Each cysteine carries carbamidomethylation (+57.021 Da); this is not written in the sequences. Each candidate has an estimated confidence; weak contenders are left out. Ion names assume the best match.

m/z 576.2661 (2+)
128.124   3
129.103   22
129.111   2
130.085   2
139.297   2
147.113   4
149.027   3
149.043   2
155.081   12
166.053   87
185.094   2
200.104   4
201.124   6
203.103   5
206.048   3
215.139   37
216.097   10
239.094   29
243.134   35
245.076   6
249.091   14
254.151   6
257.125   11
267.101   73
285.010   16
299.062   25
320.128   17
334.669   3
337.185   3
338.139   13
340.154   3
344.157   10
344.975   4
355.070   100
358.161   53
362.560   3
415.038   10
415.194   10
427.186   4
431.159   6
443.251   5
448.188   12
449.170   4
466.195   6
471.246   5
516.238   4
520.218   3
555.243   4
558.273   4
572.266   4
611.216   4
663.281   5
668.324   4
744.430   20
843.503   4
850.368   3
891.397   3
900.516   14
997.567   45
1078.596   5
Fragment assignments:
- 166.053: y1
- 200.104: int QA
- 201.124: int LS
- 203.103: y2-CH4SO
- 215.139: a2
- 216.097: int SQ
- 243.134: b2
- 245.076: int ED
- 249.091: y2-H2O
- 257.125: int QQ
- 267.101: y2
- 320.128: y3-H2O
- 338.139: y3
- 340.154: b3-H2O
- 344.157: int SQQ
- 358.161: b3
- 415.194: int SQQA
- 443.251: a4
- 448.188: y4-H2O
- 449.170: y4-NH3
- 466.195: y4
- 471.246: b4
- 558.273: b5
- 663.281: y6-H2O
- 668.324: b6-H2O
First choice: IEDLSQQATM(ox)
Match probability: 0.99
Not ruled out: none in contention
Modified residues: oxidation on M10
Formula: C46H78N12O20S
Theoretical neutral mass: 1150.5176 Da
Share of listed intensity explained: 54%
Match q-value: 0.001
Peptide ends: one end was not made by the enzyme
Residues whose order the peaks leave open: I1-E2

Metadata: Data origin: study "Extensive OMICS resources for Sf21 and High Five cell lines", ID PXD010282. The study's record names Spodoptera frugiperda and Trichoplusia ni. Proteolysis was carried out with trypsin. Peaks come from MaxQuant's processed lists, in which most multiply charged fragments are given as 1+.